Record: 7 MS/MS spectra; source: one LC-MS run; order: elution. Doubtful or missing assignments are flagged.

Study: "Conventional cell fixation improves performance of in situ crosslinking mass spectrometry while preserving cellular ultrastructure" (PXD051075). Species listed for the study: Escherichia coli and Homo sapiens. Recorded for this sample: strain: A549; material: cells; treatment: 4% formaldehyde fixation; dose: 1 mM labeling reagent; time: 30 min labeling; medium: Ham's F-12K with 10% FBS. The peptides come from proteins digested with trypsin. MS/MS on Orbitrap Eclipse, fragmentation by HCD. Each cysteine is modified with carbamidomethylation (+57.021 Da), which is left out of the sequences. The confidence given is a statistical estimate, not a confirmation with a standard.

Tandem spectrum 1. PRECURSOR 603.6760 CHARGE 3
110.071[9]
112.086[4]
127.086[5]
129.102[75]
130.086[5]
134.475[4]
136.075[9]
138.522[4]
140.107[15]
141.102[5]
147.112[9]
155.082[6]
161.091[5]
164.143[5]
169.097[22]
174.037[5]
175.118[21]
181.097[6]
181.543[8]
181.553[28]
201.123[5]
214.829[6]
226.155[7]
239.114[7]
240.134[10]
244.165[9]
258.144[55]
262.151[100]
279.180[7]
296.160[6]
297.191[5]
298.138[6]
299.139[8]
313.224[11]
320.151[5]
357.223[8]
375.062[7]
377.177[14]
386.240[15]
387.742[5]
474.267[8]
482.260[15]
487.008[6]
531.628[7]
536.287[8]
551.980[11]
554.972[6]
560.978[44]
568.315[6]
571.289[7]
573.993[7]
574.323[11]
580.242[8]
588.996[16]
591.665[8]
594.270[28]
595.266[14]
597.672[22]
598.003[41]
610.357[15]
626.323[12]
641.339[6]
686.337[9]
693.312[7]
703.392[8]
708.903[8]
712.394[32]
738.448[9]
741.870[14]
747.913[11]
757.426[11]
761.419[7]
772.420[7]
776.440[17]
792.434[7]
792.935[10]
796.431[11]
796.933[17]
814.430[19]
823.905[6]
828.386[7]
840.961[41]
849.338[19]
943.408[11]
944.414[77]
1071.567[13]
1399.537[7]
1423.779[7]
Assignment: KPAEK(prop)KPTTEEKKPAA (prob. 55%); else none of these (prob. 45%)
Annotation:
| m/z | ion |
|---|---|
| 161.09 | y2 +AA |
| 258.14 | y3 +P |
| 386.24 | y4 +K |
| 772.42 | y7 +EEK |
| 1071.57 | y10 +PTT |
| 536.29 | y10^2+ |
| 792.43 | y14^2+ |
| 840.96 | y15^2+ +P |
| 560.98 | y15^3+ |
| 226.16 | b2 +KP |
| 297.19 | b3 +A |
| 610.36 | b5 +EK(prop) |
| 738.45 | b6 +K |
| 1423.78 | b12 |
| 712.39 | b12^2+ |
| 776.44 | b13^2+ +K |
| 240.13 | y3-18 |
| 747.91 | y13-18^2+ |
| 279.18 | b3-18 |
| 703.39 | b12-18^2+ |
| 597.67 | prec-18^3+ |
| 598.00 | prec-17^3+ |
| 298.14 | int. PAE |
| 482.26 | int. PAEK(prop) |
| 686.34 | int. PTTEEK |
| 792.94 | y14^2+ isotope |

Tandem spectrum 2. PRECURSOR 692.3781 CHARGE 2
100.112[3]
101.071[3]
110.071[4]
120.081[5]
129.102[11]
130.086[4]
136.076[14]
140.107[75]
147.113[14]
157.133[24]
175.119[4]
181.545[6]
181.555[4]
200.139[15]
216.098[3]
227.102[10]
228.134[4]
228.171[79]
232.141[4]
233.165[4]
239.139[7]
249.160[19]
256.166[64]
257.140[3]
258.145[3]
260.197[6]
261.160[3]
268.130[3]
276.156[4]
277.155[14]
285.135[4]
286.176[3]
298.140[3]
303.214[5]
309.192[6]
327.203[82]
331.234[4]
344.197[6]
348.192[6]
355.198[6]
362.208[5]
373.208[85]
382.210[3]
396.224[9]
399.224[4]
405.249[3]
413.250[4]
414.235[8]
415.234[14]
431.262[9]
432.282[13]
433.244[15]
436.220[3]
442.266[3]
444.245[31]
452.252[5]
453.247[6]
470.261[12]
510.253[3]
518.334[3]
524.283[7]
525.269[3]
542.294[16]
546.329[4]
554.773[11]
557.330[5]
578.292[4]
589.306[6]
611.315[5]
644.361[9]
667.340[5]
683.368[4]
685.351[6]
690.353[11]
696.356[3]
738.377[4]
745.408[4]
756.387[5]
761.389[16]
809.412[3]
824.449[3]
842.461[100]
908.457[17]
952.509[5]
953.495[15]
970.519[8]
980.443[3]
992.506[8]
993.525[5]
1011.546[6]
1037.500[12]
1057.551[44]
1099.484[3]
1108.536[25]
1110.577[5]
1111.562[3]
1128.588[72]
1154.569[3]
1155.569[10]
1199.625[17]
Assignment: K(prop)AASQPTSLAPEK (prob. 90%)
Annotation:
| m/z | ion |
|---|---|
| 147.11 | y1 +K |
| 276.16 | y2 +E |
| 373.21 | y3 +P |
| 444.25 | y4 +A |
| 557.33 | y5 +L |
| 644.36 | y6 +S |
| 745.41 | y7 +T |
| 842.46 | y8 +P |
| 970.52 | y9 +Q |
| 1057.55 | y10 +S |
| 1128.59 | y11 +A |
| 1199.63 | y12 +A |
| 256.17 | b2 +K(prop)A |
| 327.20 | b3 +A |
| 414.24 | b4 +S |
| 542.29 | b5 +Q |
| 1011.55 | b10 |
| 129.10 | y1-18 |
| 130.09 | y1-17 |
| 258.15 | y2-18 |
| 355.20 | y3-18 |
| 824.45 | y8-18 |
| 952.51 | y9-18 |
| 953.50 | y9-17 |
| 1110.58 | y11-18 |
| 1111.56 | y11-17 |
| 239.14 | b2-17 |
| 309.19 | b3-18 |
| 396.22 | b4-18 |
| 524.28 | b5-18 |
| 525.27 | b5-17 |
| 809.41 | b8-18 |
| 157.13 | a1 |
| 228.17 | a2 |
| 683.37 | prec-18^2+ |
| 216.10 | int. SQ |
| 227.10 | int. PE |
| 298.14 | int. APE |
| 399.22 | int. PTSL |
| 470.26 | int. PTSLA |
| 101.07 | imm(Q) |

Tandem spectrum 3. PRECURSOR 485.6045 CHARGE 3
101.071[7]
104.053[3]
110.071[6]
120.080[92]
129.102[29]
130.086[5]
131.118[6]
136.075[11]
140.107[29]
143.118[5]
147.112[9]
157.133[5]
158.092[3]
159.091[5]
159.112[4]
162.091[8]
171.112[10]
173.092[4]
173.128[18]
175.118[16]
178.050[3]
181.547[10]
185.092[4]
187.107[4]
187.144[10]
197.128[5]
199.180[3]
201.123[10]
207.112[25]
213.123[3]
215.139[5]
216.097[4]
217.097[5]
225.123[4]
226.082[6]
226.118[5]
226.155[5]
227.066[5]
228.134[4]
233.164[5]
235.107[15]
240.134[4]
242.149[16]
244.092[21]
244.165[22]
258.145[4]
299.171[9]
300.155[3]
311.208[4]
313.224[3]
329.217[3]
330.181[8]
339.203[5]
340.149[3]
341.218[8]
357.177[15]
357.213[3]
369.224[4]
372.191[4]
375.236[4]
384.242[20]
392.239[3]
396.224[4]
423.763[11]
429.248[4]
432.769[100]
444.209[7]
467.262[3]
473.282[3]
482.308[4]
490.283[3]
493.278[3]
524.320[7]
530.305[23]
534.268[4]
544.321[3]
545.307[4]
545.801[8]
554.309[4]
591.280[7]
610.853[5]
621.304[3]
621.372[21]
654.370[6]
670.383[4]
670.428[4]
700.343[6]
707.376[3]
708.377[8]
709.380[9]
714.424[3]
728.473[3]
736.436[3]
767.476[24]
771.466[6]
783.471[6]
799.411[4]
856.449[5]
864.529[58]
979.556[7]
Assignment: FSLQDPPNK(prop)KPK (prob. 55%); else FSLQDPPNKK(prop)PK (prob. 30%)
The fragments leave the site open.
Annotation, assuming the first:
| m/z | ion |
|---|---|
| 147.11 | y1 +K |
| 244.17 | y2 +P |
| 670.43 | y5 +NK(prop)K |
| 767.48 | y6 +P |
| 384.24 | y6^2+ |
| 864.53 | y7 +P |
| 432.77 | y7^2+ |
| 979.56 | y8 +D |
| 490.28 | y8^2+ |
| 554.31 | y9^2+ +Q |
| 610.85 | y10^2+ +L |
| 654.37 | y11^2+ +S |
| 235.11 | b2 +FS |
| 591.28 | b5 +LQD |
| 129.10 | y1-18 |
| 130.09 | y1-17 |
| 226.16 | y2-18 |
| 545.31 | y9-18^2+ |
| 545.80 | y9-17^2+ |
| 217.10 | b2-18 |
| 330.18 | b3-18 |
| 207.11 | a2 |
| 173.13 | int. SL-28 |
| 201.12 | int. SL |
| 216.10 | int. QD-28 |
| 242.15 | int. LQ |
| 244.09 | int. QD |
| 299.17 | int. NK(prop) |
| 313.22 | int. K(prop)K |
| 357.18 | int. LQD |
| 396.22 | int. PNK(prop) |
| 444.21 | int. SLQD |
| 493.28 | int. PPNK(prop) |
| 524.32 | int. PNK(prop)K |
| 621.37 | int. PPNK(prop)K |
| 101.07 | imm(Q) |
| 120.08 | imm(F) |

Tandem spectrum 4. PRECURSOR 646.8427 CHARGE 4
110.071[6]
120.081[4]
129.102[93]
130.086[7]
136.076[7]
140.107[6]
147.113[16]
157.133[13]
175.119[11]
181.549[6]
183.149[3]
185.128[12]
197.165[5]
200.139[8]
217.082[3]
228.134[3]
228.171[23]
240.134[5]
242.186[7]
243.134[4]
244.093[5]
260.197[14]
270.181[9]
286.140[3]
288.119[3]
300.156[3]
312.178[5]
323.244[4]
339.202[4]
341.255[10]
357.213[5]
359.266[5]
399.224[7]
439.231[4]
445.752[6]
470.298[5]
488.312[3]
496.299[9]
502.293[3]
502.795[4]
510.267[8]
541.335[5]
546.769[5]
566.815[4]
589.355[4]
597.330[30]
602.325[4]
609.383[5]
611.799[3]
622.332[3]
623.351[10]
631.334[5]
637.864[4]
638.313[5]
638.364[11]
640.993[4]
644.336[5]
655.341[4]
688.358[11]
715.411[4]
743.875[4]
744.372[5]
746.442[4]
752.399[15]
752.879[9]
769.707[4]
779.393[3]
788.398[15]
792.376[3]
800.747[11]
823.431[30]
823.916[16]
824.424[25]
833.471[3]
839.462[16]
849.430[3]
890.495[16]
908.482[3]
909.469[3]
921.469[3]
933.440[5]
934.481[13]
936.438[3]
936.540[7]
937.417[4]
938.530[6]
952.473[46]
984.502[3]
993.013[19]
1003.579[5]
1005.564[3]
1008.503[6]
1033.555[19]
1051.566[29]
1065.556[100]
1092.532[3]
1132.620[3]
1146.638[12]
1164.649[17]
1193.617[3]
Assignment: LASEAKPAAVAAENEEIGSHIK(prop)HR (prob. 90%)
Annotation:
| m/z | ion |
|---|---|
| 175.12 | y1 +R |
| 312.18 | y2 +H |
| 496.30 | y3 +K(prop) |
| 609.38 | y4 +I |
| 746.44 | y5 +H |
| 833.47 | y6 +S |
| 890.50 | y7 +G |
| 445.75 | y7^2+ |
| 1003.58 | y8 +I |
| 502.29 | y8^2+ |
| 1132.62 | y9 +E |
| 566.82 | y9^2+ |
| 631.33 | y10^2+ +E |
| 688.36 | y11^2+ +N |
| 752.88 | y12^2+ +E |
| 788.40 | y13^2+ +A |
| 823.92 | y14^2+ +A |
| 993.01 | y18^2+ |
| 800.75 | y22^3+ |
| 824.42 | y23^3+ +A |
| 185.13 | b2 +LA |
| 839.46 | b9 |
| 938.53 | b10 +V |
| 622.33 | y10-18^2+ |
| 743.88 | y12-18^2+ |
| 744.37 | y12-17^2+ |
| 779.39 | y13-18^2+ |
| 984.50 | y18-17^2+ |
| 157.13 | a2 |
| 240.13 | int. PAA |
| 288.12 | int. ASE |
| 300.16 | int. EIG |
| 339.20 | int. PAAV |
| 110.07 | imm(H) |
| 502.80 | y8^2+ isotope |

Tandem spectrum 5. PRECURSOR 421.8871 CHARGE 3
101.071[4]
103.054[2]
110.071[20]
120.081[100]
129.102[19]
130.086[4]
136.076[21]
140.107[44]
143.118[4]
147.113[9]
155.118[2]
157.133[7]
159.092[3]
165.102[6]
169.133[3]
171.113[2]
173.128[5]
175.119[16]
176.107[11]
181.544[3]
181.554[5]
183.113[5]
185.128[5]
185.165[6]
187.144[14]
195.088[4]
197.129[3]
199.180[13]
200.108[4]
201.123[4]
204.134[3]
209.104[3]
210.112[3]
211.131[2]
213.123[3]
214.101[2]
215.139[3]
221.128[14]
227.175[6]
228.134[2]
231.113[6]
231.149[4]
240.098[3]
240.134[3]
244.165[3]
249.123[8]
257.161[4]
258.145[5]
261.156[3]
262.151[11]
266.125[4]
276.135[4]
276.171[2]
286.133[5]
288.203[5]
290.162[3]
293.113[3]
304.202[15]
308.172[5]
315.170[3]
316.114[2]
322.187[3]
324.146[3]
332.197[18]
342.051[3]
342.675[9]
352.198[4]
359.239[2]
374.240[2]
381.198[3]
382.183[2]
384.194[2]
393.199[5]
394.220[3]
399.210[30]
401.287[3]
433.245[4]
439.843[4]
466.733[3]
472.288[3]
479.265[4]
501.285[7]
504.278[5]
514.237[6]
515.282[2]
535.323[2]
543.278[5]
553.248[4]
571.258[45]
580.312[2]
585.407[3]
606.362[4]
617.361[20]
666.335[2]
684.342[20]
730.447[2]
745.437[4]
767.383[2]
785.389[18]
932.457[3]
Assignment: FK(prop)FTIGDHSR (prob. 90%)
Annotation:
| m/z | ion |
|---|---|
| 175.12 | y1 +R |
| 262.15 | y2 +S |
| 399.21 | y3 +H |
| 200.11 | y3^2+ |
| 514.24 | y4 +D |
| 571.26 | y5 +G |
| 286.13 | y5^2+ |
| 684.34 | y6 +I |
| 342.68 | y6^2+ |
| 785.39 | y7 +T |
| 393.20 | y7^2+ |
| 932.46 | y8 +F |
| 466.73 | y8^2+ |
| 332.20 | b2 +FK(prop) |
| 479.27 | b3 +F |
| 240.13 | b3^2+ |
| 580.31 | b4 +T |
| 381.20 | y3-18 |
| 382.18 | y3-17 |
| 553.25 | y5-18 |
| 666.34 | y6-18 |
| 767.38 | y7-18 |
| 384.19 | y7-18^2+ |
| 315.17 | b2-17 |
| 304.20 | a2 |
| 143.12 | int. IG-28 |
| 171.11 | int. IG |
| 187.14 | int. TI-28 |
| 197.13 | int. TI-18 |
| 215.14 | int. TI |
| 221.13 | int. FT-28 |
| 231.11 | int. FT-18 |
| 249.12 | int. FT |
| 433.25 | int. K(prop)FT |
| 110.07 | imm(H) |
| 120.08 | imm(F) |

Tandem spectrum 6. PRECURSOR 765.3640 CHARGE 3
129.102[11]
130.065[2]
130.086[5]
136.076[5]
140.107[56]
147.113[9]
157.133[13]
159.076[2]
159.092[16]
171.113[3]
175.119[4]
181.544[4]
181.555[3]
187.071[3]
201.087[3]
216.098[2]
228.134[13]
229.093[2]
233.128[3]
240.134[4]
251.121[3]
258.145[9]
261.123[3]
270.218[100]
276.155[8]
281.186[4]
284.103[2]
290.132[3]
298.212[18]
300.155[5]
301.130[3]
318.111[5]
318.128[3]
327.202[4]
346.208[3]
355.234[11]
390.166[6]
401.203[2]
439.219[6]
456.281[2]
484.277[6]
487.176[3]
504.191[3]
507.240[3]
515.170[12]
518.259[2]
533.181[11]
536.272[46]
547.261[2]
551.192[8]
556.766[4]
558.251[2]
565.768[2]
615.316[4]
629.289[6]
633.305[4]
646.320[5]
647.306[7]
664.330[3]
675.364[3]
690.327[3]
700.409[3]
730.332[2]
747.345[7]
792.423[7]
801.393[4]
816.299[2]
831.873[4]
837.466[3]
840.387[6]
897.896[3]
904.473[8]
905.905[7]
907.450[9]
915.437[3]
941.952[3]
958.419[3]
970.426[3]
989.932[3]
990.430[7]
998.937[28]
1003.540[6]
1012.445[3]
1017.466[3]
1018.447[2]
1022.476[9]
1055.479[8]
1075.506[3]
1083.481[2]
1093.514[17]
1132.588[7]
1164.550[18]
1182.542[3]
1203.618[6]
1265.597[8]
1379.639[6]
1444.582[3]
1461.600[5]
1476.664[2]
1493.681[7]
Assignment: K(prop)LGEMWNNTAADDKQPYEK (prob. 85%); else (prop)-KLGEMWNNTAADDKQPYEK (prob. 5%)
The fragments leave the site open.
Annotation, assuming the first:
| m/z | ion |
|---|---|
| 147.11 | y1 +K |
| 276.16 | y2 +E |
| 439.22 | y3 +Y |
| 536.27 | y4 +P |
| 664.33 | y5 +Q |
| 792.42 | y6 +K |
| 907.45 | y7 +D |
| 1022.48 | y8 +D |
| 1093.51 | y9 +A |
| 547.26 | y9^2+ |
| 1164.55 | y10 +A |
| 1265.60 | y11 +T |
| 633.31 | y11^2+ |
| 1379.64 | y12 +N |
| 690.33 | y12^2+ |
| 1493.68 | y13 +N |
| 747.35 | y13^2+ |
| 840.39 | y14^2+ +W |
| 905.91 | y15^2+ +M |
| 970.43 | y16^2+ +E |
| 998.94 | y17^2+ +G |
| 1055.48 | y18^2+ +L |
| 298.21 | b2 +K(prop)L |
| 355.23 | b3 +G |
| 484.28 | b4 +E |
| 615.32 | b5 +M |
| 801.39 | b6 +W |
| 401.20 | b6^2+ |
| 915.44 | b7 +N |
| 565.77 | b9^2+ +NT |
| 129.10 | y1-18 |
| 130.09 | y1-17 |
| 258.15 | y2-18 |
| 518.26 | y4-18 |
| 646.32 | y5-18 |
| 647.31 | y5-17 |
| 1075.51 | y9-18 |
| 1476.66 | y13-17 |
| 831.87 | y14-17^2+ |
| 989.93 | y17-18^2+ |
| 990.43 | y17-17^2+ |
| 281.19 | b2-17 |
| 1012.45 | b8-17 |
| 556.77 | b9-18^2+ |
| 157.13 | a1 |
| 270.22 | a2 |
| 456.28 | a4 |
| 159.08 | int. GE-28 |
| 171.11 | int. LG |
| 187.07 | int. GE |
| 216.10 | int. NT |
| 229.09 | int. NN |
| 233.13 | int. PY-28 |
| 261.12 | int. PY |
| 290.13 | int. MW-28 |
| 300.16 | int. LGE |
| 301.13 | int. WN |
| 318.11 | int. GEM |
| 318.13 | int. MW |
| 390.17 | int. PYE |
| 504.19 | int. GEMW |
| 136.08 | imm(Y) |
| 159.09 | imm(W) |

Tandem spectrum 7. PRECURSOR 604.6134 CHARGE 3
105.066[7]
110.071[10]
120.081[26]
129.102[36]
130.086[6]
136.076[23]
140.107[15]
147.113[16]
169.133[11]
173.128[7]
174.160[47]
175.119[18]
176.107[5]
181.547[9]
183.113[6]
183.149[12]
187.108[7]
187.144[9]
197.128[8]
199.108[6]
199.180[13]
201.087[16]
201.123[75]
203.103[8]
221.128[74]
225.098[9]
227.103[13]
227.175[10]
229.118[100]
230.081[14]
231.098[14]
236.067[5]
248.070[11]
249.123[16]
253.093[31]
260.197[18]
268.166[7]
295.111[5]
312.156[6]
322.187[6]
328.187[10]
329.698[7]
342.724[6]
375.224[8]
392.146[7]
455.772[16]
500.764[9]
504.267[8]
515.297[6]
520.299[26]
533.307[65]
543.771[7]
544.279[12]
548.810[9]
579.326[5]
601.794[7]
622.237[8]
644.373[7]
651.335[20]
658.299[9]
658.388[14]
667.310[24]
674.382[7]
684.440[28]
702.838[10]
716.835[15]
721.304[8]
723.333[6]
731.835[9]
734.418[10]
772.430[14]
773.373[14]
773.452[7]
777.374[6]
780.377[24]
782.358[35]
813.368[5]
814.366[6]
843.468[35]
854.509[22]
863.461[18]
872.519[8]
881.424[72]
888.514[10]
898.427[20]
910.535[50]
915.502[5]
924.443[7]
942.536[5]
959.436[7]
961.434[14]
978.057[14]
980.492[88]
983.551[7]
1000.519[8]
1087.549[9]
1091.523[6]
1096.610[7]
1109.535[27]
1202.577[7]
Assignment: TFTEMDSHEEK(prop)VFR (prob. 70%); else none of these (prob. 30%)
Annotation:
| m/z | ion |
|---|---|
| 175.12 | y1 +R |
| 322.19 | y2 +F |
| 734.42 | y5 +EK(prop)V |
| 863.46 | y6 +E |
| 1000.52 | y7 +H |
| 500.76 | y7^2+ |
| 1087.55 | y8 +S |
| 544.28 | y8^2+ |
| 1202.58 | y9 +D |
| 601.79 | y9^2+ |
| 667.31 | y10^2+ +M |
| 731.84 | y11^2+ +E |
| 782.36 | y12^2+ +T |
| 249.12 | b2 +TF |
| 221.13 | a2 |
| 110.07 | imm(H) |
| 120.08 | imm(F) |